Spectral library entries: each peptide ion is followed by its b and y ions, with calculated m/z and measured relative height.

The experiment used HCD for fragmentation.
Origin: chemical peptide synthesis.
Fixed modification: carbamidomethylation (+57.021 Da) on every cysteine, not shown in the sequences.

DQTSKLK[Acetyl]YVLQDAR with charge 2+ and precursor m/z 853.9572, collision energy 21
175.119, 8% "y1"
246.156, 82% "y2"
489.242, 10% "y4"
560.267, 10% "b5"
602.326, 31% "y5"
673.352, 10% "b6"
681.891, 25% "y11 2+"
701.394, 8% "y6"
732.414, 32% "y12 2+"
796.444, 100% "y13 2+"
843.457, 34% "b7"
864.457, 48% "y7"
1006.520, 9% "b8"
1034.563, 31% "y8"
1105.589, 11% "b9"
1147.647, 44% "y9"
1346.731, 8% "b11"
1461.758, 52% "b12"

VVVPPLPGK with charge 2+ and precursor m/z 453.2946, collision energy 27
199.144, 100% "b2"
256.166, 1% "y5 2+"
298.213, 12% "b3"
301.187, 20% "y3"
304.692, 48% "y6 2+"
354.226, 11% "y7 2+"
414.271, 1% "y4"
511.324, 18% "y5"
608.377, 92% "y6"
707.445, 31% "y7"
806.513, 2% "y8"

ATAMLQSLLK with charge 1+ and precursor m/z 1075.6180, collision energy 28
147.113, 5% "y1"
244.129, 10% "b3"
260.197, 9% "y2"
373.281, 13% "y3"
375.170, 43% "b4"
460.313, 100% "y4"
488.254, 59% "b5"
588.372, 68% "y5"
616.312, 38% "b6"
701.456, 47% "y6"
703.344, 55% "b7"
816.428, 56% "b8"
832.496, 21% "y7"
903.533, 21% "y8"
929.512, 29% "b9"

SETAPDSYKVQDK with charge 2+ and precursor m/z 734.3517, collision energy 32
147.113, 5% "y1"
217.082, 45% "b2"
262.140, 10% "y2"
318.130, 37% "b3"
389.167, 5% "b4"
390.198, 7% "y3"
434.232, 2% "y7 2+"
489.267, 13% "y4"
491.746, 3% "y8 2+"
540.272, 74% "y9 2+"
575.791, 16% "y10 2+"
617.362, 10% "y5"
626.314, 11% "y11 2+"
690.836, 1% "y12 2+"
780.425, 6% "y6"
867.457, 18% "y7"
982.484, 13% "y8"
1078.505, 3% "b10"
1079.537, 100% "y9"
1150.574, 12% "y10"
1206.564, 2% "b11"
1251.622, 10% "y11"
1321.591, 1% "b12"

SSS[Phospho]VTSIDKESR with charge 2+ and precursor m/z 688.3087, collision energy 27
175.119, 12% "y1"
262.151, 47% "y2"
391.194, 15% "y3"
468.243, 20% "y8 2+"
517.777, 66% "y9 2+"
519.289, 27% "y4"
601.277, 19% "y10 2+"
634.315, 42% "y5"
747.400, 27% "y6"
834.432, 66% "y7"
935.479, 100% "y8"
1034.548, 56% "y9"

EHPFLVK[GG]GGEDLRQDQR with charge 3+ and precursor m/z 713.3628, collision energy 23
267.109, 42% "b2"
303.178, 17% "y2"
408.228, 7% "y6 2+"
587.284, 2% "y10 2+"
624.314, 2% "b5"
708.353, 14% "y11 2+"
723.382, 2% "b6"
757.887, 4% "y12 2+"
814.429, 4% "y13 2+"
815.448, 1% "y6"
887.963, 4% "y14 2+"
918.455, 13% "b15 2+"
936.490, 100% "y15 2+"
1323.633, 1% "b11"

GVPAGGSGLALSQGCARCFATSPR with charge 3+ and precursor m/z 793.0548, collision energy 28
157.097, 3% "b2"
254.150, 3% "b3"
641.793, 6% "y11 2+"
705.822, 6% "y12 2+"
749.338, 19% "y13 2+"
805.880, 22% "y14 2+"
841.398, 39% "y15 2+"
897.941, 8% "y16 2+"
926.451, 28% "y17 2+"
969.967, 17% "y18 2+"
998.478, 22% "y19 2+"
1026.989, 100% "y20 2+"
1062.507, 58% "y21 2+"
1111.034, 33% "y22 2+"

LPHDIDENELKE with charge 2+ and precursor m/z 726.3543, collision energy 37
148.060, 9% "y1"
211.144, 12% "b2"
276.155, 100% "y2"
346.174, 1% "b6 2+"
348.203, 18% "b3"
389.239, 18% "y3"
463.230, 29% "b4"
467.717, 2% "b8 2+"
518.282, 5% "y4"
532.238, 2% "b9 2+"
576.314, 8% "b5"
621.286, 19% "y10 2+"
632.325, 6% "y5"
669.812, 6% "y11 2+"
691.341, 8% "b6"
761.368, 5% "y6"
820.384, 9% "b7"
876.395, 7% "y7"
934.427, 14% "b8"
989.479, 7% "y8"
1063.469, 25% "b9"
1104.505, 13% "y9"
1176.553, 2% "b10"
1241.564, 11% "y10"
1338.617, 1% "y11"